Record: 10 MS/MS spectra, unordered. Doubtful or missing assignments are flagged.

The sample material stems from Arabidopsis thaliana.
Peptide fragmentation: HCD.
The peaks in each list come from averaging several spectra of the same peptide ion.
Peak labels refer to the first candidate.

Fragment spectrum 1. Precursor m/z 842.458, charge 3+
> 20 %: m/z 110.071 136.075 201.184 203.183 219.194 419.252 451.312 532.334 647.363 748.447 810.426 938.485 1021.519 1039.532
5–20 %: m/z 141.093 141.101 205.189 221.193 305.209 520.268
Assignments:
y1 +K[iTRAQ8plex]: 451.312
y4 +PAE: 748.447
b1 +[iTRAQ8plex]-N: 419.252
b2 +L: 532.334
b3 +D: 647.363
b4 +Y: 810.426
b5 +Q: 938.485
b6 +T: 1039.532
b6-H2O: 1021.519
imm(H): 110.071
imm(Y): 136.075
tag ion: 305.209
Potential peptides:
1) [iTRAQ8plex]-NLDYQTLFQNHVPAEK[iTRAQ8plex]	99%
Molecular formula: C100[13C]14H177N29[15N]2O33 | Calculated mass: 2524.3535 Da | Explained intensity: 71% | Cleavages seen: 8 of 15 | Protein: Uroporphyrinogen decarboxylase 1, chloroplastic (HEME1, Q93ZB6)

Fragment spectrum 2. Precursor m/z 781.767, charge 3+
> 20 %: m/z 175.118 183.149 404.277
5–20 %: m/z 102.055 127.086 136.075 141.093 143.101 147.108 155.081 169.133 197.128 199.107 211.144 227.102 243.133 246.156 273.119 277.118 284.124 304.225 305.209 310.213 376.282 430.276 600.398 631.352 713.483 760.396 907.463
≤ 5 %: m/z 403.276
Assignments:
y1 +R: 175.118
y2 +A: 246.156
y4 +AI: 430.276
y6 +SN: 631.352
y7 +E: 760.396
y8 +F: 907.463
b1 +[iTRAQ8plex]-V: 404.277
b3 +PV: 600.398
b4 +L: 713.483
a1: 376.282
internal-GP-CO: 127.086
internal-GP: 155.081
internal-PV-CO: 169.133
internal-PI-CO: 183.149
internal-PV: 197.128
internal-TP: 199.107
internal-PI: 211.144
internal-PE: 227.102
internal-LE: 243.133
internal-SNA: 273.119
internal-FE: 277.118
internal-PEG: 284.124
internal-PVL: 310.213
imm(E): 102.055
tag ion: 305.209
Potential peptides:
1) [iTRAQ8plex]-VPVLETPEGPIFESNAIAR	99%
Molecular formula: C99[13C]7H171N26[15N]O32 | Calculated mass: 2342.2789 Da | Explained intensity: 90% | Cleavages seen: 9 of 18 | Protein: Probable elongation factor 1-gamma 2 (At1g57720, Q9FVT2)

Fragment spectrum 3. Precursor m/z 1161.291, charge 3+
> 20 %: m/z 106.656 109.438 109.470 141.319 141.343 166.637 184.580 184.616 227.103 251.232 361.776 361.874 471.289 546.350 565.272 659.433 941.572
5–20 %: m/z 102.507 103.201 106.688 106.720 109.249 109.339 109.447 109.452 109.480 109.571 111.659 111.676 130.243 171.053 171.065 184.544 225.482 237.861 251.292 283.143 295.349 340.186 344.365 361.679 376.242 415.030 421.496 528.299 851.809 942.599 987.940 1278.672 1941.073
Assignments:
b1 +[iTRAQ8plex]-A: 376.242
b3 +LG: 546.350
b4 +L: 659.433
b7 +PNA: 941.572
Potential peptides:
1) [iTRAQ8plex]-ALGLPNAIDGTLVGNLSPELVLAAADSAETVDA	60%
2) another sequence or form	40%

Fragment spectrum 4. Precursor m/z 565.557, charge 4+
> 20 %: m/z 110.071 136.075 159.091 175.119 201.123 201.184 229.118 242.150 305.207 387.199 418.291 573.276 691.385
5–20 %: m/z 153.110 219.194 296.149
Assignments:
y1 +R: 175.119
y3 +PD: 387.199
y4 +W: 573.276
b1 +[iTRAQ8plex]-L: 418.291
b4 +GTD: 691.385
internal-ID-CO: 201.123
internal-ID: 229.118
internal-LQ: 242.150
imm(H): 110.071
imm(Y): 136.075
imm(W): 159.091
tag ion: 305.207
Potential peptides:
1) [iTRAQ8plex]-LGTDYIDLLQIHWPDR	90%
Molecular formula: C97[13C]7H159N26[15N]O29 | Calculated mass: 2258.2002 Da | Explained intensity: 88% | Cleavages seen: 5 of 15

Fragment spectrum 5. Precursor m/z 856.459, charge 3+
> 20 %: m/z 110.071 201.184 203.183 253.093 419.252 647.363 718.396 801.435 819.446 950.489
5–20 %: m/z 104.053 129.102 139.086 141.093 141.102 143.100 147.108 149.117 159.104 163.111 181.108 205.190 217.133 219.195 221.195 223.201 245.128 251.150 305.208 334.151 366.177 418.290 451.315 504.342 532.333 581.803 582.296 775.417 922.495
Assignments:
y1 +K[iTRAQ8plex]: 451.315
b1 +[iTRAQ8plex]-N: 419.252
b2 +I: 532.333
b3 +D: 647.363
b4 +A: 718.396
b5 +T: 819.446
b6 +M: 950.489
b5-H2O: 801.435
a2: 504.342
a6: 922.495
internal-MI-CO: 217.133
internal-MI: 245.128
internal-LH: 251.150
internal-HD: 253.093
internal-LHD: 366.177
imm(M): 104.053
imm(H): 110.071
tag ion: 305.208
Potential peptides:
1) [iTRAQ8plex]-NIDATMILHDVPFTEDK[iTRAQ8plex]	90%
Molecular formula: C100[13C]14H183N27[15N]2O35S | Calculated mass: 2566.3562 Da | Explained intensity: 64% | Cleavages seen: 7 of 16 | Protein: 4-hydroxy-3-methylbut-2-en-1-yl diphosphate synthase (ferredoxin), chloroplastic (ISPG, F4K0E8)

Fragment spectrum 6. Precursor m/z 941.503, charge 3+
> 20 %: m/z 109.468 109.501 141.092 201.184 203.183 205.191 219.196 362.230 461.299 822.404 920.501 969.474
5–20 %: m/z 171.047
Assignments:
y6: 920.501
b1 +[iTRAQ8plex]-G: 362.230
b2 +V: 461.299
b5 +C[Carbamidomethyl]SN: 822.404
b6 +F: 969.474
Potential peptides:
1) [iTRAQ8plex]-GVC[Carbamidomethyl]SNFLC[Carbamidomethyl]DLK[iTRAQ8plex]PGDEAK[iTRAQ8plex]	90%
Molecular formula: C101[13C]21H200N31[15N]3O37S2 | Calculated mass: 2821.4871 Da | Explained intensity: 42% | Cleavages seen: 5 of 16 | Protein: Ferredoxin--NADP reductase, leaf isozyme 1, chloroplastic (LFNR1, Q9FKW6)

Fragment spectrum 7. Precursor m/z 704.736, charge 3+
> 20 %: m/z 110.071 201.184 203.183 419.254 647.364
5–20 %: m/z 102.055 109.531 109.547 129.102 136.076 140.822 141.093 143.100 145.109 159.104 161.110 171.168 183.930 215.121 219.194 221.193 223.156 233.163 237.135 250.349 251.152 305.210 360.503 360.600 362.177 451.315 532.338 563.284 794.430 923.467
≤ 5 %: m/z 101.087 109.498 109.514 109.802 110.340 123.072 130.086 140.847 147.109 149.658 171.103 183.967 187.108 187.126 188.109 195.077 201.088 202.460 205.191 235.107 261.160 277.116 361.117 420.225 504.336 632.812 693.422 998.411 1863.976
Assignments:
y1 +K[iTRAQ8plex]: 451.315
b1 +[iTRAQ8plex]-N: 419.254
b2 +L: 532.338
b3 +D: 647.364
b4 +F: 794.430
b5 +E: 923.467
a2: 504.336
imm(E): 102.055
imm(H): 110.071
tag ion: 305.210
Potential peptides:
1) [iTRAQ8plex]-NLDFEFVHIELK[iTRAQ8plex]	99%
Molecular formula: C85[13C]14H154N22[15N]2O26 | Calculated mass: 2111.1876 Da | Explained intensity: 36% | Cleavages seen: 6 of 11 | Protein: Glutathione S-transferase F7 (GSTF7, Q9SRY5)

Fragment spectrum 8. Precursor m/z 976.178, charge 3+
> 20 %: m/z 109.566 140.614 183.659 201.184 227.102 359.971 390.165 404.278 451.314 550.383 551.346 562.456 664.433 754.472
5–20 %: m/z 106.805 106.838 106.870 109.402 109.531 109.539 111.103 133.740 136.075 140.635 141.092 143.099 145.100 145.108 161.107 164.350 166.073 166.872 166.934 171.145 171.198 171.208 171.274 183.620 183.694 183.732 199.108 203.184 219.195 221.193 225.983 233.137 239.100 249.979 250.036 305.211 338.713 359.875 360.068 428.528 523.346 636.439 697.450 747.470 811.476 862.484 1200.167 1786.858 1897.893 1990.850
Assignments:
y1 +K[iTRAQ8plex]: 451.314
y2 +V: 550.383
y3 +F: 697.450
y4 +G: 754.472
b1 +[iTRAQ8plex]-V: 404.278
b2 +F: 551.346
b3 +I: 664.433
b4-CH4SO: 747.470
b5-CH4SO: 862.484
a2: 523.346
a3: 636.439
internal-PEY: 390.165
imm(Y): 136.075
tag ion: 305.211
Potential peptides:
1) [iTRAQ8plex]-VFIM[Oxidation]DNC[Carbamidomethyl]EDIIPEYLGFVK[iTRAQ8plex]	90%
Molecular formula: C120[13C]14H208N28[15N]2O38S2 | Calculated mass: 2925.5118 Da | Explained intensity: 39% | Cleavages seen: 7 of 18

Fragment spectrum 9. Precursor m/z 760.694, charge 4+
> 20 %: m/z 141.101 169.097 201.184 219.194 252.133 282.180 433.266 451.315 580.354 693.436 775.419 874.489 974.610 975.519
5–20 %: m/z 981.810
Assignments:
y1 +K[iTRAQ8plex]: 451.315
y2 +E: 580.354
y3 +L: 693.436
y6 +PAI: 974.610
b1 +[iTRAQ8plex]-Q: 433.266
b4 +NLD: 775.419
b5 +V: 874.489
b6 +T: 975.519
internal-PA-CO: 141.101
internal-PA: 169.097
internal-ALP: 282.180
Potential peptides:
1) [iTRAQ8plex]-QNLDVTPDPATIIQAALPAILEK[iTRAQ8plex]	90%
Molecular formula: C123[13C]14H231N33[15N]2O41 | Calculated mass: 3038.7477 Da | Explained intensity: 78% | Cleavages seen: 8 of 22 | Protein: S-alkyl-thiohydroximate lyase SUR1 (SUR1, Q9SIV0)

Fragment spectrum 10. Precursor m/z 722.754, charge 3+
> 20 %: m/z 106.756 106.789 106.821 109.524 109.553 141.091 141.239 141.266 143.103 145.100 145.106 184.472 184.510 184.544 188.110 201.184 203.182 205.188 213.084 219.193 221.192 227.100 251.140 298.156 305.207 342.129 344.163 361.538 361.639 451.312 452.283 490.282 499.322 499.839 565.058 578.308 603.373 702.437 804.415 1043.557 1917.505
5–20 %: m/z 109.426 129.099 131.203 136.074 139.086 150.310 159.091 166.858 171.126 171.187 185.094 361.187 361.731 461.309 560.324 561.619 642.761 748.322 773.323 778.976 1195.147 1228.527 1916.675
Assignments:
y1 +K[iTRAQ8plex]: 451.312
b2 +[iTRAQ8plex]-GQ: 490.282
b3 +L: 603.373
b4 +V: 702.437
b7 +PDE: 1043.557
tag ion: 305.207
Potential peptides:
1) [iTRAQ8plex]-GQLVPDEIVVMMVK[iTRAQ8plex]	90%
Molecular formula: C83[13C]14H168N22[15N]2O26S2 | Calculated mass: 2165.2413 Da | Explained intensity: 16% | Cleavages seen: 5 of 13 | Protein: Adenylate kinase 2, chloroplastic (At5g47840, Q9FIJ7)